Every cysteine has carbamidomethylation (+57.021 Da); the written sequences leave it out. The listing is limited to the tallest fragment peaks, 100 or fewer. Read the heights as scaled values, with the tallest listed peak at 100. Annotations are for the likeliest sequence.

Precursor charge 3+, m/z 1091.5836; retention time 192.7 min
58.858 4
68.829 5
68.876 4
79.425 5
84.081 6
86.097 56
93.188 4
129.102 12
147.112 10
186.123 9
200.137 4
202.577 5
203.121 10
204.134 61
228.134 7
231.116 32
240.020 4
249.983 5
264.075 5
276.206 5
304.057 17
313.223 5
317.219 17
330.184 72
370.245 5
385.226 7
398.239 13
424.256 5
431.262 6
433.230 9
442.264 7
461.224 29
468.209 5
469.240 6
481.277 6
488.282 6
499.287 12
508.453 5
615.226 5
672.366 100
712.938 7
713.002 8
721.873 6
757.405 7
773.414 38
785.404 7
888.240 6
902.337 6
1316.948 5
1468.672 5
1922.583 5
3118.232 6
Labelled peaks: 147.112 y1 +K; 204.134 y2 +G; 317.219 y3 +I; 431.262 y4 +N; 488.282 y5 +G; 672.366 y7 +PS; 773.414 y8 +T; 231.116 b2 +VM; 330.184 b3 +V; 461.224 b4 +M; 785.404 b7 +PNL; 129.102 y1-H2O; 186.123 y2-H2O; 203.121 a2; 433.230 a4; 757.405 a7; 200.137 NL-CO internal; 228.134 NL internal; 469.240 PSGNI internal; 84.081 Imm-K-NH3; 86.097 Imm-L/I
Shortlist:
1. VMVMPNLYGDILSDLSAGLIGGLGLTPSGNIGK - 90%
Elemental formula: C145H242N36O45S2
Matched intensity: 73%
Bonds covered: 11 of 32
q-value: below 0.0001
Protein: Isocitrate dehydrogenase [NAD] subunit 2, mitochondrial (CNAG_07363, J9VGW8)
Location: 266-298
Protein's organism: Cryptococcus neoformans
Measured neutral mass: 3271.729 Da
Residues whose order the peaks leave open: V1-M2, P5-L7, Y8-L25, P27-S28

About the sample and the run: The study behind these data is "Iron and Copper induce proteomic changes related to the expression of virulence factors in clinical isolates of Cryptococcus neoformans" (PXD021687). The sample was prepared from Cryptococcus neoformans VNI. Experimental condition: strain: clinical isolate 2807 (VNI); material: cytoplasmic protein extract of yeast cells; medium: minimal medium. For digestion, trypsin was used. Spectrometer: Q Exactive HF.